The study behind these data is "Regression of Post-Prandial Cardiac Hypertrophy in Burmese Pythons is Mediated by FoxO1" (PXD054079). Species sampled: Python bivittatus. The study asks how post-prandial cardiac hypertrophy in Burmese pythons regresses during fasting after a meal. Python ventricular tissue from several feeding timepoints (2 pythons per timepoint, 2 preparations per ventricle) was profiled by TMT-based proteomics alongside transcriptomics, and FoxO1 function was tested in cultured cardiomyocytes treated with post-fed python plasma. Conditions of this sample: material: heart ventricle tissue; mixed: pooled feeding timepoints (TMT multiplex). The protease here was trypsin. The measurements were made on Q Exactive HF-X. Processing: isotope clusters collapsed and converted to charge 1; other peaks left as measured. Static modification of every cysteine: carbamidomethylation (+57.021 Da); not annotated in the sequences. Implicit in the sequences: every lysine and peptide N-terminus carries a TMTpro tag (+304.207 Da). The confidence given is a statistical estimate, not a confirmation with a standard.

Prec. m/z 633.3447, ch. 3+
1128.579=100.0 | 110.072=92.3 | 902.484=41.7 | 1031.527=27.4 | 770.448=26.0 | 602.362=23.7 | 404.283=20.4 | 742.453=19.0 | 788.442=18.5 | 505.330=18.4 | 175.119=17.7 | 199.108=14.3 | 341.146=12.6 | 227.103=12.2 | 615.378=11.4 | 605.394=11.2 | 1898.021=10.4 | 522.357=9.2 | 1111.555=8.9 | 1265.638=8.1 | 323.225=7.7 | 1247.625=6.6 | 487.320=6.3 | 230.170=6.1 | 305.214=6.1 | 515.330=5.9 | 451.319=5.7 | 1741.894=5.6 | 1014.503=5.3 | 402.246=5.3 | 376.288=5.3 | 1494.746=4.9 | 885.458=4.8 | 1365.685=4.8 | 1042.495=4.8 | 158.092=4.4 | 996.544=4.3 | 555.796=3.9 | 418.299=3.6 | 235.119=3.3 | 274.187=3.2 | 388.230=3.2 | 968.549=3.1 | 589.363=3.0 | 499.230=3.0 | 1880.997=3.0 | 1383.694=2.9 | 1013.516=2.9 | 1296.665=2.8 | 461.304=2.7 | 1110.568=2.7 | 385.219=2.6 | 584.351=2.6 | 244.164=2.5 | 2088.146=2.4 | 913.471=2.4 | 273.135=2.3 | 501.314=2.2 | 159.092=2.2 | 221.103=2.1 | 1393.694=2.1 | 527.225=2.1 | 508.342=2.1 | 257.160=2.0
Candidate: VTQHPENWSIQVR (confidence 0.99)
Modifications: only the fixed ones; Elemental formula: C78[13C]7H133N23[15N]2O24; Precursor error: -0.4 ppm; Intensity explained: 89%; Bond coverage: 12 of 12; From protein: Uncharacterized protein C6orf136 homolog (CUNH6orf136, A0A9F2R520); Taxon: Python bivittatus; Observed mass: 1897.012 Da; Residues the ladder does not order: none
Annotation: 175.119: y1, 274.187: y2, 402.246: y3, 515.330: y4, 602.362: y5, 788.442: y6, 902.484: y7, 1031.527: y8, 1128.579: y9, 1265.638: y10, 1393.694: y11, 1494.746: y12, 404.283: b1, 505.330: b2, 770.448: b4, 996.544: b6, 555.796: b7++, 1296.665: b8, 1383.694: b9, 158.092: y1-NH3, 257.160: y2-NH3, 385.219: y3-NH3, 584.351: y5-H2O, 885.458: y7-NH3, 1013.516: y8-H2O, 1014.503: y8-NH3, 1111.555: y9-NH3, 1247.625: y10-H2O, 487.320: b2-H2O, 615.378: b3-H2O, 1365.685: b9-H2O, 376.288: a1, 605.394: a3, 742.453: a4, 968.549: a6, 1898.021: precursor, 199.108: PE-CO internal, 227.103: PE internal, 235.119: HP internal, 341.146: PEN internal, 527.225: PENW internal, 110.072: immonium H, 159.092: immonium W, 305.214: tag ion